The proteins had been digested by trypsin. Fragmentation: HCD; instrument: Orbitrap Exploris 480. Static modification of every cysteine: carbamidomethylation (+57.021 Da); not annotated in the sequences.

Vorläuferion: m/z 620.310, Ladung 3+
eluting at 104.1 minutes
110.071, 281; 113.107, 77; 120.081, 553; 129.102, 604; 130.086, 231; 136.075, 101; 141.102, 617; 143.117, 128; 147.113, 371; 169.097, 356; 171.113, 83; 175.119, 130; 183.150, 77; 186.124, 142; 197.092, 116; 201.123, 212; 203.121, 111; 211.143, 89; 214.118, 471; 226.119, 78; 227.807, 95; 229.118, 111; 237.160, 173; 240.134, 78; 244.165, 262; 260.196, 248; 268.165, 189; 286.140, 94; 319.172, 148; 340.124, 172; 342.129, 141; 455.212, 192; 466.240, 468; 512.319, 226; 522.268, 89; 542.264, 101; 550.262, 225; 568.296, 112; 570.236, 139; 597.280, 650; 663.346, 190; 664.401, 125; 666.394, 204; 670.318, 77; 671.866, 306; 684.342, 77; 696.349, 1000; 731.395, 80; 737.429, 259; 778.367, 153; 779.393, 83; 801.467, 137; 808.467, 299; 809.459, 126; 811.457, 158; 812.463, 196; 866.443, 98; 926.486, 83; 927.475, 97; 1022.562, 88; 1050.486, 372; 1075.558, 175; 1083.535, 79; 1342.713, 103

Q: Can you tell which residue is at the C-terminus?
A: Residue: arginine (R).

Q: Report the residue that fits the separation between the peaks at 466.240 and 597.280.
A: A gap of 131.040 fits methionine (M), residue mass 131.040.

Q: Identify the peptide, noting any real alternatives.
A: SDHPIIDTNGIVMFGSR (near certain, 99%)

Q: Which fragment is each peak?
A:
  175.119 y1
  319.172 y3
  466.240 y4
  597.280 y5
  696.349 y6
  866.443 y8
  340.124 b3
  550.262 b5
  663.346 b6
  778.367 b7
  1050.486 b10
  522.268 a5
  110.071 imm(H)
  120.081 imm(F)

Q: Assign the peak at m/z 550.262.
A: That peak, m/z 550.262, is b5: the first 5 residues (SDHPI), charge 1+.